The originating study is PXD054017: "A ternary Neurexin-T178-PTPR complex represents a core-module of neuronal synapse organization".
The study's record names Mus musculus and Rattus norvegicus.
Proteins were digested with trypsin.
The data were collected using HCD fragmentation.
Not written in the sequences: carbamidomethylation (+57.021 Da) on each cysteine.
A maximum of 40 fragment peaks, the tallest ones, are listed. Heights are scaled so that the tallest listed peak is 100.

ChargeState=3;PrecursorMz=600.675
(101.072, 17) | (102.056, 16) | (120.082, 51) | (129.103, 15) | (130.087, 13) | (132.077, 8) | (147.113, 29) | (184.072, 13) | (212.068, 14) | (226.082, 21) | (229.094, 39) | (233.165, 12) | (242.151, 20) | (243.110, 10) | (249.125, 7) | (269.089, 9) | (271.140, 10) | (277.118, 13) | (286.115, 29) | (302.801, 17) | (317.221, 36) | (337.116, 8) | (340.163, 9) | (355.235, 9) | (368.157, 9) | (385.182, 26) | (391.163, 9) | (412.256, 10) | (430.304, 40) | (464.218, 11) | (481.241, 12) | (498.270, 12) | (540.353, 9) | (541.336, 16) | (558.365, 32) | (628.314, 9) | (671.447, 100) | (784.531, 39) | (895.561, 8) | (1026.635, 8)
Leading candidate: NNGVLFENQLLQIGLK - confident
Modified residues: none | Intensity explained: 86% | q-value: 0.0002
Fragment annotation: 101.07 is immonium Q | 102.06 is immonium E | 120.08 is immonium F | 129.10 is y1-H2O | 130.09 is y1-NH3 | 147.11 is y1 | 212.07 is b2-NH3 | 229.09 is b2 | 242.15 is internal QL | 243.11 is internal NQ | 249.13 is internal FE-CO | 269.09 is b3-NH3 | 271.14 is internal NGV | 277.12 is internal FE | 286.12 is b3 | 317.22 is y3 | 355.24 is internal QLL | 368.16 is b4-NH3 | 385.18 is b4 | 391.16 is internal FEN | 412.26 is internal LQIG | 430.30 is y4 | 481.24 is b5-NH3 | 498.27 is b5 | 541.34 is y5-NH3 | 558.37 is y5 | 628.31 is b6-NH3 | 671.45 is y6 | 784.53 is y7 | 895.56 is y8-NH3 | 1026.64 is y9